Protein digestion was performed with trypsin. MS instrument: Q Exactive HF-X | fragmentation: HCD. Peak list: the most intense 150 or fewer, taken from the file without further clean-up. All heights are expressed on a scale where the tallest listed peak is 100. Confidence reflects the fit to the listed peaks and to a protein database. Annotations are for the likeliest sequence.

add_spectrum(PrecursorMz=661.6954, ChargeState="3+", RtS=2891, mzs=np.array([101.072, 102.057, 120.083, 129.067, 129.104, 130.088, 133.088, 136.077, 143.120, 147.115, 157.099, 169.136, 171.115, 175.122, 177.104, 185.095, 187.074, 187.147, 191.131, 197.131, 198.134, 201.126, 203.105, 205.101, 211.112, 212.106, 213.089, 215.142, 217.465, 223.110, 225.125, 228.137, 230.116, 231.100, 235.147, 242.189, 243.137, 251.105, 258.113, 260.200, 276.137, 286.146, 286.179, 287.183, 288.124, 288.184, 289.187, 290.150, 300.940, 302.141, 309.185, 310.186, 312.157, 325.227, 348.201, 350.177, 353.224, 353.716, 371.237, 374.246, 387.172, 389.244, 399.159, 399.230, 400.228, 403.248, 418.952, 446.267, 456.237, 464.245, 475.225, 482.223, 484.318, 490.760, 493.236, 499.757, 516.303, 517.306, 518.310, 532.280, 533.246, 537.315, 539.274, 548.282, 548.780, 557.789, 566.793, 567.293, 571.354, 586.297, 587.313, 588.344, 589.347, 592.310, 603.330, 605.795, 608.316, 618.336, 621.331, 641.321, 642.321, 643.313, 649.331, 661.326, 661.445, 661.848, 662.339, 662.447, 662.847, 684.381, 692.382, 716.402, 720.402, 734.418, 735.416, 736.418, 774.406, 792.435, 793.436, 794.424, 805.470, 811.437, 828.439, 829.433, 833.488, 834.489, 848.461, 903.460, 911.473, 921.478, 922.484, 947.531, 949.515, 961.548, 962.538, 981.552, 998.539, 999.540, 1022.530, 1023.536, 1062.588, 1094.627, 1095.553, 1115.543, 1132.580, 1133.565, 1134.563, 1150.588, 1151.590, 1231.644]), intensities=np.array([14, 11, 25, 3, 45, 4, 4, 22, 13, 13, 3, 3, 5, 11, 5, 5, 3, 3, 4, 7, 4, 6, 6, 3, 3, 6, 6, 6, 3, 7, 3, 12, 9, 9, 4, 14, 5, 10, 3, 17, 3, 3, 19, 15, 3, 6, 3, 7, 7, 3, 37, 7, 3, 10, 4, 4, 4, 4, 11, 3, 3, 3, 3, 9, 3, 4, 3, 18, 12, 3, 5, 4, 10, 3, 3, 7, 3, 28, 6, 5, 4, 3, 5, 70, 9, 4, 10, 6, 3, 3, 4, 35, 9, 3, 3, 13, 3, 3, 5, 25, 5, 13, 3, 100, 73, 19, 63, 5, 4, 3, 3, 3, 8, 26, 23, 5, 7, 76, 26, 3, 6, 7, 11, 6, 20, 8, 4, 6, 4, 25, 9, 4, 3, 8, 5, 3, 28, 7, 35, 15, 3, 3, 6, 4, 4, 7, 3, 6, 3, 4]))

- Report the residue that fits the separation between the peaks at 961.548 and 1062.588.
  Observed 101.040, residue mass 101.048, matched to threonine (T).

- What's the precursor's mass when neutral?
  1982.064 Da, calculated as (m/z − 1.00728) × 3.

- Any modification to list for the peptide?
  Negative.

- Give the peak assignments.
  101.072 [Imm-Q], 102.057 [Imm-E], 120.083 [Imm-F], 129.067 [int AG], 129.104 [y1-18], 130.088 [y1-17], 136.077 [Imm-Y], 147.115 [y1], 177.104 [int GF-28], 187.074 [int EG], 201.126 [int IS], 203.105 [int TE-28], 205.101 [int GF], 212.106 [int QT-18], 213.089 [int TE-18], 215.142 [int EI-28], 223.110 [int SY-28], 225.125 [int EI-18], 228.137 [int VQ], 230.116 [int QT], 231.100 [int TE], 242.189 [b2], 243.137 [int EI], 251.105 [int SY], 258.113 [int AGE], 260.200 [y2], 276.137 [int GFA], 286.179 [b5^2+], 288.124 [int TEG], 350.177 [int SYV], 353.224 [b3-18], 371.237 [b3], 389.244 [y3], 446.267 [y4], 484.318 [b4], 493.236 [int EISY], 517.306 [y5], 518.310 [y5 M+1], 566.793 [y11-18^2+], 567.293 [y11-18^2+ M+1], 571.354 [b5], 587.313 [b10-18^2+], 588.344 [y6], 589.347 [y6 M+1], 716.402 [b6-18], 734.418 [b6], 735.416 [b6 M+1], 736.418 [b6 M+2], 792.435 [y8], 793.436 [y8 M+1], 833.488 [b7], 834.489 [b7 M+1], 921.478 [y9], 922.484 [y9 M+1], 961.548 [b8], 1022.530 [y10], 1023.536 [y10 M+1], 1062.588 [b9], 1132.580 [y11-18], 1133.565 [y11-17], 1134.563 [y11-17 M+1], 1150.588 [y11], 1151.590 [y11 M+1], 1231.644 [b11-17]

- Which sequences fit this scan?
  LKEISYVQTEGFAAGELK (0.99)